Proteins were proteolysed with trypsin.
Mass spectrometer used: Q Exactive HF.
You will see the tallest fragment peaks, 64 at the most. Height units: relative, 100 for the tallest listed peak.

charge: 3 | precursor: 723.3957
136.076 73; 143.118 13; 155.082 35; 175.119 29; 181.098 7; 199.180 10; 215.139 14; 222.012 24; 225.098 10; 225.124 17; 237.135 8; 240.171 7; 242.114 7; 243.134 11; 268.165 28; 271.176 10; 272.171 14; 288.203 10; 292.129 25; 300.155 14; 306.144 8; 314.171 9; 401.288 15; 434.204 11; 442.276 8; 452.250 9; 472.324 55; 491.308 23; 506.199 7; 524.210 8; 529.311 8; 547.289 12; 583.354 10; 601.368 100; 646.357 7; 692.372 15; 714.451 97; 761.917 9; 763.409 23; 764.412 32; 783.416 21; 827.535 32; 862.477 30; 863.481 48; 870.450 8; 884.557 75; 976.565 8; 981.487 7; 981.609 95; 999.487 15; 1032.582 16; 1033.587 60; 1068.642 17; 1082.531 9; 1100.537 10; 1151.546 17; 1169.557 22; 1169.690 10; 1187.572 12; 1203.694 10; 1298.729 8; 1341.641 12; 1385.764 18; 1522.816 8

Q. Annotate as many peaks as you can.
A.
  175.119 y1 +R
  288.203 y2 +I
  401.288 y3 +I
  472.324 y4 +A
  601.368 y5 +E
  714.451 y6 +L
  827.535 y7 +L
  884.557 y8 +G
  981.609 y9 +P
  491.308 y9^2+
  1068.642 y10 +S
  1169.690 y11 +T
  1298.729 y12 +E
  1385.764 y13 +S
  1522.816 y14 +H
  761.917 y14^2+
  306.144 b3 +AAY
  434.204 b4 +Q
  547.289 b5 +L
  646.357 b6 +V
  783.416 b7 +H
  870.450 b8 +S
  999.487 b9 +E
  1100.537 b10 +T
  1187.572 b11 +S
  1341.641 b13 +PG
  271.176 y2-NH3
  583.354 y5-H2O
  981.487 b9-H2O
  1082.531 b10-H2O
  1169.557 b11-H2O
  155.082 PG internal
  215.139 LE-CO internal
  225.098 HS internal
  225.124 LE-H2O internal
  237.135 VH internal
  242.114 SPG internal
  243.134 LE internal
  268.165 PGL internal
  292.129 YQ internal
  314.171 LEA internal
  136.076 imm. Y

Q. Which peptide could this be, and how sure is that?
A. AAYQLVHSETSPGLLEAIIR - 99%

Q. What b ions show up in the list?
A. b3, b4, b5, b6, b7, b8, b9, b10, b11 and b13.

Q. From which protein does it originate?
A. Pre-mRNA-processing factor 39 (KK1_016946, A0A151T5W3), residues 555 to 574.